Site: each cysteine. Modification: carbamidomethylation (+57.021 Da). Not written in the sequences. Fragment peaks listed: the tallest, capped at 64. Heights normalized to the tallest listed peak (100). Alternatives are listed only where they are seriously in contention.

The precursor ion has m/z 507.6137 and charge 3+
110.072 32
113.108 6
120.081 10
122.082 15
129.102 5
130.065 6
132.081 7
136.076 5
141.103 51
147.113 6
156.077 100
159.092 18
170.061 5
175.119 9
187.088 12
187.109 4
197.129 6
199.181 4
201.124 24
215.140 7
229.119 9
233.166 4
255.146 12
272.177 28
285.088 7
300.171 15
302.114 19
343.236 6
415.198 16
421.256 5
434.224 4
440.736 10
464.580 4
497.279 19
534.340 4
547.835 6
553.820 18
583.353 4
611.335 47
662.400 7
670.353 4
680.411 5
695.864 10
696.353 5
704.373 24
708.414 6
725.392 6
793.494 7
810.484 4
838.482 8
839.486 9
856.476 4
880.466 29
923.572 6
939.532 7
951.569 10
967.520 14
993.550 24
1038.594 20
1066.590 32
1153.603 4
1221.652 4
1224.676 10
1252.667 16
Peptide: IWDILGDRPSLVH
Probability correct: 99%
Alternatives: none
Modifications: none | Chemical formula: C70H109N19O19 | Theoretical neutral mass: 1519.8147 Da | Precursor mass error: +3.0 ppm | Share of listed intensity explained: 55% | Bond coverage: 9 of 12 | From protein: Periodic tryptophan protein 1 homolog (PWP1, Q13610) | Residues: 412-424 | Protein's organism: Homo sapiens
Assignments:
156.077: y1
255.146: y2
708.414: y6
880.466: y8
440.736: y8++
993.550: y9
497.279: y9++
553.820: y10++
1221.652: y11
611.335: y11++
704.373: y12++
300.171: b2
415.198: b3
1153.603: b10
695.864: y12-NH3++
272.177: a2
201.124: int SL
229.119: int DI
302.114: int WD
110.072: imm H
159.092: imm W

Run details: The sample originates from Homo sapiens. Note that fragmentation was by HCD.